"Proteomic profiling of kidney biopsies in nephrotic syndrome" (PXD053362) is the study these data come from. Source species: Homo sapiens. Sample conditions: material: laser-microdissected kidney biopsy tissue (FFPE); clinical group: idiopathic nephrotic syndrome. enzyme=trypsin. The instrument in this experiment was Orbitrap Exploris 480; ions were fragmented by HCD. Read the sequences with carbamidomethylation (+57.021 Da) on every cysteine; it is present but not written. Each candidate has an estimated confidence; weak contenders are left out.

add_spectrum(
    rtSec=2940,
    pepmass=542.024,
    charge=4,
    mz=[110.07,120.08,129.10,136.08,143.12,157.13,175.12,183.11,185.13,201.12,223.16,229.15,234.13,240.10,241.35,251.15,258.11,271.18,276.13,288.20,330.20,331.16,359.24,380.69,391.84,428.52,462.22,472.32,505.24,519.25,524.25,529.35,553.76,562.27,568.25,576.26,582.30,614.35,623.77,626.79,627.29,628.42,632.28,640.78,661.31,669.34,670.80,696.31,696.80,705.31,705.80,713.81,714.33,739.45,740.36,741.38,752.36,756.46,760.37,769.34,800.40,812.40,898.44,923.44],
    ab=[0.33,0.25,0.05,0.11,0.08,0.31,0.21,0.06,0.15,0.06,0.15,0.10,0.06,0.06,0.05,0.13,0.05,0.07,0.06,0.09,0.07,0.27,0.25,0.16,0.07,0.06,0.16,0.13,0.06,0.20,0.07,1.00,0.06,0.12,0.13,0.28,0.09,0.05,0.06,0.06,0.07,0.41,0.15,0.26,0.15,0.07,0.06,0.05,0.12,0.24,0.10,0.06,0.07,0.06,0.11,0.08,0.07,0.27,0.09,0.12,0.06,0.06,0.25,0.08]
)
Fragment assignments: imm H 110.07, imm Y 136.08, internal LA-CO 157.13, y1 175.12, internal LA 185.13, a2 223.16, internal EQ-H2O 240.10, b2 251.15, internal EQ 258.11, y2-NH3 271.18, y2 288.20, b6 2+ 331.16, y3 359.24, b7 2+ 380.69, b8 2+ 462.22, y4 472.32, b9 2+ 519.25, b5 524.25, y5 529.35, b10 2+ 576.26, y6 628.42, b11-NH3 2+ 632.28, b11 2+ 640.78, b6 661.31, b12-H2O 2+ 696.31, b12-NH3 2+ 696.80, b12 2+ 705.31, y7-NH3 739.45, b7 760.37, b13 2+ 769.34, b8 923.44
Top hit: HIDSAHVYNNEEQVGLAIR
Reliability: 0.99
Elemental formula: C93H145N29O31; Calculated monoisotopic mass: 2164.0661 Da; Explained intensity: 67%; Cleavages seen: 15 of 18; Species: Homo sapiens; Observed mass: 2164.067 Da; Peptide ends: one end was not made by the enzyme; Order not shown by the fragments: H1-I2, D3-A5